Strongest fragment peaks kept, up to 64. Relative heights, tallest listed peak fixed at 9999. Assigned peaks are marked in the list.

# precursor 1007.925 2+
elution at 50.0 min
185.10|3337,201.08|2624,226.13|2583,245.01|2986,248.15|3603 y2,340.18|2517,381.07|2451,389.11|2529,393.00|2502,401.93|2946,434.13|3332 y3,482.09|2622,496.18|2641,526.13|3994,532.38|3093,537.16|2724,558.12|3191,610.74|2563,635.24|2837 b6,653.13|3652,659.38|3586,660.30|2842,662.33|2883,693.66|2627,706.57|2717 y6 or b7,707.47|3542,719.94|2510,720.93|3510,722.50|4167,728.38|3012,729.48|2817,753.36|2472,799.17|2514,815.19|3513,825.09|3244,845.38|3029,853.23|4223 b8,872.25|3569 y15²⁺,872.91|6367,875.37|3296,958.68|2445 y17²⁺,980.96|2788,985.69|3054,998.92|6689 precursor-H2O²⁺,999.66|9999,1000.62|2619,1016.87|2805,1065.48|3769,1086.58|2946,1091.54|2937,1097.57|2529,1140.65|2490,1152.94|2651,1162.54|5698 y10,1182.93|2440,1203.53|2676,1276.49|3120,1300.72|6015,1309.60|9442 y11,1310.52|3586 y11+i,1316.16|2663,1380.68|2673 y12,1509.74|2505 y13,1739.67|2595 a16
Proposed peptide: VGDSFEAFMSTDGTNWTK with a sodium ion in place of a proton (+21.982 Da) (unlocalised)
Estimated confidence: 90%
Protein match: cellulase (Ccel_2442, B8I606)
Protein positions: 165-182
Measured neutral mass: 2013.835 Da

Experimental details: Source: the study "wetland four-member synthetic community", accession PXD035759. Recorded for this sample: organism: Ruminiclostridium cellulolyticum + Desulfovibrio vulgaris + Methanospirillum hungatei + Methanosaeta concilii; strain: H10 + Hildenborough + JF-1 + GP6; material: cells (quad-culture cell pellet); medium: modified VM medium with 10 g/L cellulose. The peptides result from digestion with trypsin. Mass spectrometer: LTQ Orbitrap Elite. Fragmentation method: HCD. Low-resolution MS/MS; allow 0.5 m/z on fragment masses.